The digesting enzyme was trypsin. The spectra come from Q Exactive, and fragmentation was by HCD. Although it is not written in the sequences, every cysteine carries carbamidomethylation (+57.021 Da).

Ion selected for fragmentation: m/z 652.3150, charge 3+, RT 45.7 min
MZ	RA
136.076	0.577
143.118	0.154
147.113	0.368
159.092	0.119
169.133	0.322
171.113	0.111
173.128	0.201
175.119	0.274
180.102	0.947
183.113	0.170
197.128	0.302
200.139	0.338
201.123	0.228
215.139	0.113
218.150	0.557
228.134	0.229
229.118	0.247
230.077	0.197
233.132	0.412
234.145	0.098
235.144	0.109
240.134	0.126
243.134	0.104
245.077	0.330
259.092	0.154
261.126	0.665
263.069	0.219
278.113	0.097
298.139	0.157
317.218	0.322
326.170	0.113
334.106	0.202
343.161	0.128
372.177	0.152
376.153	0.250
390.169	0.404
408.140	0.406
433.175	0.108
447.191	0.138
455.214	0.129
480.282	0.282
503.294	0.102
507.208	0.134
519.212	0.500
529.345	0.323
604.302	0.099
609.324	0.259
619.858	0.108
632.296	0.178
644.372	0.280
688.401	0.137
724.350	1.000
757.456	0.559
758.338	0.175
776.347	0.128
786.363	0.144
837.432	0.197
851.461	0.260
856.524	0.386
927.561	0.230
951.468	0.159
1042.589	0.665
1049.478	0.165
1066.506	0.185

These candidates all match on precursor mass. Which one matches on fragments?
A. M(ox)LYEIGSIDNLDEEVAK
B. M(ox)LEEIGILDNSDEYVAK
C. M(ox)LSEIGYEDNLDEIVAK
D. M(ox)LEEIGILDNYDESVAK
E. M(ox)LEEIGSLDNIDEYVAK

Result: E, M(ox)LEEIGSLDNIDEYVAK. In terms of matched b and y ions, the counts are 4 for A, 10 for B, 4 for C, 7 for D and 14 for E.

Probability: 99%
Peaks accounted for: 136.076 -> Y immonium | 147.113 -> y1+ | 197.128 -> b2-CH4SO+ | 200.139 -> y2-H2O+ | 201.123 -> y2-NH3+ | 218.150 -> y2+ | 233.132 -> a2+ | 261.126 -> b2+ | 317.218 -> y3+ | 326.170 -> b3-CH4SO+ | 343.161 -> int. LDN | 372.177 -> int. LEE | 390.169 -> b3+ | 408.140 -> int. DEY | 455.214 -> b4-CH4SO+ | 480.282 -> y4+ | 507.208 -> int. DEYV | 519.212 -> b4+ | 604.302 -> a5+ | 609.324 -> y5+ | 632.296 -> b5+ | 724.350 -> y6+ | 758.338 -> b7-H2O+ | 776.347 -> b7+ | 837.432 -> y7+ | 951.468 -> y8+ | 1049.478 -> y9-NH3+ | 1066.506 -> y9+
Probably mixed in: IM(ox)DAVIDQLLR (2+), giving 175.119 -> y1+ | 376.153 -> b3+ | 447.191 -> b4+ | 529.345 -> y4+ | 644.372 -> y5+ | 757.456 -> y6+ | 856.524 -> y7+ | 927.561 -> y8+ | 1042.589 -> y9+